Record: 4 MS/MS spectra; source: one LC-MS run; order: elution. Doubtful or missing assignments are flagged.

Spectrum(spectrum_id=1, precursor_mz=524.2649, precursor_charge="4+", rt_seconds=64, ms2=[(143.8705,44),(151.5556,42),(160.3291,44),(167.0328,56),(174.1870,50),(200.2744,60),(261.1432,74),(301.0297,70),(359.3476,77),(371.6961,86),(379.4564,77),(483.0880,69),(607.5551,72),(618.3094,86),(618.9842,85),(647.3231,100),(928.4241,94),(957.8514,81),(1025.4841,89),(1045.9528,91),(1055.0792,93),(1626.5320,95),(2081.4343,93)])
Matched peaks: no assignments
Peptide candidates: no peptide assigned

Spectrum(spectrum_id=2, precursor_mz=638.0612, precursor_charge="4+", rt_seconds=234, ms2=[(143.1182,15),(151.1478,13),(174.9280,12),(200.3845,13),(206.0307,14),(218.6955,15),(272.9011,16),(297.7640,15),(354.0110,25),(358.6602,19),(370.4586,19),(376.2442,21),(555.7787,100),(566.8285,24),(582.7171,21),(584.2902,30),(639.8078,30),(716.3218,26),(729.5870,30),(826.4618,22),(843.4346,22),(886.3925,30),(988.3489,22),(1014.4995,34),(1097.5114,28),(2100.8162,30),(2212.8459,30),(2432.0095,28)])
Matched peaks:
  358.6602 b8 2+
  555.7787 y11 2+
  584.2902 y12 2+
  639.8078 y13-NH3 2+
  716.3218 b8
  843.4346 y8
  886.3925 b10
Peptide candidates:
1. GDTGAKGEP(+15.99)GPTGIQGPP(+15.99)GPAGEEGKR (prob. 0.35)

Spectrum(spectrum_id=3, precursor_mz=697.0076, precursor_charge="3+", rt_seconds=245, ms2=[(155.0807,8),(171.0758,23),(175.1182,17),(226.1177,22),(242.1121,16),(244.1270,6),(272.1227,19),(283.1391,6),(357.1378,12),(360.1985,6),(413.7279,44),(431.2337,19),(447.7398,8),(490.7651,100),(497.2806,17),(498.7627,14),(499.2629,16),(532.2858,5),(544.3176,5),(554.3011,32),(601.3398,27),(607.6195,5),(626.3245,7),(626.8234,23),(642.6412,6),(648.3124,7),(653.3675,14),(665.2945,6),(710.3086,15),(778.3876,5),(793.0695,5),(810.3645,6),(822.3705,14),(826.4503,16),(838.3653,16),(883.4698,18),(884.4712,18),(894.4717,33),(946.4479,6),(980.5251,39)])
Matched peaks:
  155.0807 internal GP
  171.0758 internal P(+15.99)G
  175.1182 y1
  226.1177 internal PQ
  242.1121 b3
  272.1227 internal P(+15.99)GT
  283.1391 internal GPQ
  357.1378 internal P(+15.99)GAD
  360.1985 y3
  413.7279 y8 2+
  431.2337 y4
  490.7651 y10 2+
  532.2858 y11-H2O 2+
  544.3176 y5
  601.3398 y6
  626.3245 y13 2+
  710.3086 b9
  826.4503 y8
  838.3653 b11
  883.4698 y9
  884.4712 y9 isotope
  980.5251 y10
Peptide candidates:
1. GAP(+15.99)GADGPAGAP(+15.99)GTPGPQGIAGQR (prob. 0.50)
2. GAPGADGP(+15.99)AGAP(+15.99)GTPGPQGIAGQR (prob. 0.20)
The site of the modification is ambiguous.

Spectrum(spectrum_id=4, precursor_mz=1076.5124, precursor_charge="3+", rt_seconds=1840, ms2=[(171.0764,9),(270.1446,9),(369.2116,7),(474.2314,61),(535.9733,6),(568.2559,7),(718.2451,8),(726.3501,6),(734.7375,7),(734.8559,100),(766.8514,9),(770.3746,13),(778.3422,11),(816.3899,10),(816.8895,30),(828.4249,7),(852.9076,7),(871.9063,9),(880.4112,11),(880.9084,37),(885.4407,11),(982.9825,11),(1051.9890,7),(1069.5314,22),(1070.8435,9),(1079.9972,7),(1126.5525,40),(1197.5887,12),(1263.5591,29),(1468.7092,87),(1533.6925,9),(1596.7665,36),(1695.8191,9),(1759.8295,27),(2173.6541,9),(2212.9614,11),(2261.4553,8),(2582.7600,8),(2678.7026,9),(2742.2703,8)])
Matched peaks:
  171.0764 internal P(+15.99)G
  270.1446 internal P(+15.99)GV
  369.2116 internal P(+15.99)GVV
  474.2314 y4
  726.3501 y16-NH3 2+
  734.8559 y16 2+
  766.8514 b17 2+
  770.3746 y17 2+
  778.3422 b9
  816.3899 b18 2+
  828.4249 y8
  871.9063 b20-NH3 2+
  880.4112 b20 2+
  885.4407 y9
  982.9825 y22 2+
  1069.5314 y11
  1070.8435 p-NH3 3+
  1079.9972 b25 2+
  1126.5525 y12
  1197.5887 y13
  1263.5591 b14
  1468.7092 y16
  1596.7665 y18
  1695.8191 y19
  1759.8295 b20
Peptide candidates:
1. GPSGPP(+15.99)GPDGNKGEP(+15.99)GVVGAP(+15.99)GTAGPSGPSGLP(+15.99)GER (prob. 0.25)
2. GP(+15.99)SGPPGPDGNKGEP(+15.99)GVVGAP(+15.99)GTAGPSGPSGLP(+15.99)GER (prob. 0.10)
The site of the modification is ambiguous.

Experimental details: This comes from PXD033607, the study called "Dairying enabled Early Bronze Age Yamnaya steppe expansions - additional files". Sample conditions: organism: Homo sapiens; material: dental calculus. Cleavage enzyme: trypsin. Acquired on Q Exactive HF with HCD.